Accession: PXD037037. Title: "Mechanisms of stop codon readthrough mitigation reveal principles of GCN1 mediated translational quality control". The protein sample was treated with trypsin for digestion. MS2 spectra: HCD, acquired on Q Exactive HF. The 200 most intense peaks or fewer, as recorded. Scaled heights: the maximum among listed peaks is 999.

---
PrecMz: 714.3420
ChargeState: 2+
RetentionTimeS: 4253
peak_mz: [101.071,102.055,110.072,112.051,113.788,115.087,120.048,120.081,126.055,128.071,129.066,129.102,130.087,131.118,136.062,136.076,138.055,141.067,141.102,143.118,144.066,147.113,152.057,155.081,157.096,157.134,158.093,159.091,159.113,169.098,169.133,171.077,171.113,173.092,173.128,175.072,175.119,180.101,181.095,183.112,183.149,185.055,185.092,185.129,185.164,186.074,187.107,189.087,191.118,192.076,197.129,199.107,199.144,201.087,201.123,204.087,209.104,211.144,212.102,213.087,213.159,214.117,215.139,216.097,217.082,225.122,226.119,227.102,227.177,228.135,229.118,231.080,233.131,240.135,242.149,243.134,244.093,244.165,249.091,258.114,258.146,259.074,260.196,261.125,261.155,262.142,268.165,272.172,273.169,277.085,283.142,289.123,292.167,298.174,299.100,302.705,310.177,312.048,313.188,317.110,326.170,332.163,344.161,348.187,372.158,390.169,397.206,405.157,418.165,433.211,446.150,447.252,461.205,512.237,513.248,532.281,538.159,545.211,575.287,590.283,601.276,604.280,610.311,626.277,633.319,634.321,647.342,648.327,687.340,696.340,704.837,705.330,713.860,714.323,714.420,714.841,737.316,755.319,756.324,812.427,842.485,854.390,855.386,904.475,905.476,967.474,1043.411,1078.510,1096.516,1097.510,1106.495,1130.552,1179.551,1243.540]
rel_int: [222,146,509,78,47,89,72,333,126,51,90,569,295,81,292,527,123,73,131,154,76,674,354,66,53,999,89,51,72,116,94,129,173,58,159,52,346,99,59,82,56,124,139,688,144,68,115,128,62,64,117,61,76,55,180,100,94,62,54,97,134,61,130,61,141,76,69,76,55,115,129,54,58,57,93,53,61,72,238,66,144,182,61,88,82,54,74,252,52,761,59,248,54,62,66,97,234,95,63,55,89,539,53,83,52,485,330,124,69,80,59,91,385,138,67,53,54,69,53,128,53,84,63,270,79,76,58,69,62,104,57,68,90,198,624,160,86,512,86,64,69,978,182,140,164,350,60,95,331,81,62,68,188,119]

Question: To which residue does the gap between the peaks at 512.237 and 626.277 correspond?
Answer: Delta = 114.040; match: asparagine (N) (residue mass 114.043).

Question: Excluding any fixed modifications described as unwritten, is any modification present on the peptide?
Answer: Yes. Mods: oxidation on M3.

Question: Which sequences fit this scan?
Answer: AIM[Oxidation]EIVENDSYK [very strong, 99%]

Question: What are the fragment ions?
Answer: E immonium at 102.055 | y1-H2O at 129.102 | y1-NH3 at 130.087 | Y immonium at 136.076 | y1 at 147.113 | a2 at 157.134 | b2 at 185.129 | b3-CH4SO at 268.165 | y2-H2O at 292.167 | internal NDS-H2O at 299.100 | y2 at 310.177 | internal NDS at 317.110 | b3 at 332.163 | internal IM[Oxidation]E-H2O at 372.158 | internal IM[Oxidation]E at 390.169 | y3 at 397.206 | a4 at 433.211 | internal ENDS at 446.150 | b4 at 461.205 | y4 at 512.237 | y5 at 626.277 | precursor-H2O^2 at 705.330 | y6-H2O at 737.316 | y6 at 755.319 | y6+i at 756.324 | y7 at 854.390 | y8 at 967.474 | y9-H2O at 1078.510 | y9 at 1096.516 | y10-CH4SO at 1179.551 | y10 at 1243.540

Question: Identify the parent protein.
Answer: UDP-glucuronosyltransferase (ugt-62, Q21603, Caenorhabditis elegans), residues 428 to 439.

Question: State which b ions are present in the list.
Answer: b2, b3 and b4.